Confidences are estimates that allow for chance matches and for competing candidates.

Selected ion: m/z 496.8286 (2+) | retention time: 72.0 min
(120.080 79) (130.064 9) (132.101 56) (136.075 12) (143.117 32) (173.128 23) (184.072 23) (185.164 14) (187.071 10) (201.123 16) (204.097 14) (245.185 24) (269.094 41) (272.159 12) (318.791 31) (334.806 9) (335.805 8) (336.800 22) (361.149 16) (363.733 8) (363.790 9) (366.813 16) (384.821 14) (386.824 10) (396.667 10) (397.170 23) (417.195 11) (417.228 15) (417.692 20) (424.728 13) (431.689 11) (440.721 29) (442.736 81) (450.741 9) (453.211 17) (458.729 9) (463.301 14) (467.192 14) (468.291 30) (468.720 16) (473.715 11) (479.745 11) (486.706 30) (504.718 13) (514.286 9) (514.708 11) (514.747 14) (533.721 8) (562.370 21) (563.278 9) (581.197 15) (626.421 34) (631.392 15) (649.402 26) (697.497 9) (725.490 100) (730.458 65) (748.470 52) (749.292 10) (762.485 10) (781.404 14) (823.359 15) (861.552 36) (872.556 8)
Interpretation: VLLHVSVLL (prob. 99%)
Formula: C48H85N11O11; Bonds covered: 5 of 8; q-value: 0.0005; Protein match: Probable palmitoyltransferase ZDHHC24 (ZDHHC24, Q6UX98); Protein's organism: Homo sapiens
Assigned peaks: 132.101 is y1 | 245.185 is y2 | 463.301 is b4 | 562.370 is b5 | 649.402 is b6 | 748.470 is b7 | 861.552 is b8 | 762.485 is y7-18 | 631.392 is b6-18 | 730.458 is b7-18 | 185.164 is a2

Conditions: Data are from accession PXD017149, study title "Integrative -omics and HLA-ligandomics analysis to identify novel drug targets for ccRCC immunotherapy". The biological material was derived from Homo sapiens. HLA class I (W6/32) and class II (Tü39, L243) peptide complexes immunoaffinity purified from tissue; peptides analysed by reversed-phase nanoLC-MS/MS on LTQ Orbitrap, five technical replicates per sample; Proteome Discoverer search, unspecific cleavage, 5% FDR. Sample conditions: material: tumor tissue; clinical group: clear cell renal cell carcinoma; extract: HLA class I peptides (W6/32 immunoprecipitation). Enzyme: none (no digestion step). The spectra come from LTQ Orbitrap, and fragmentation was by HCD.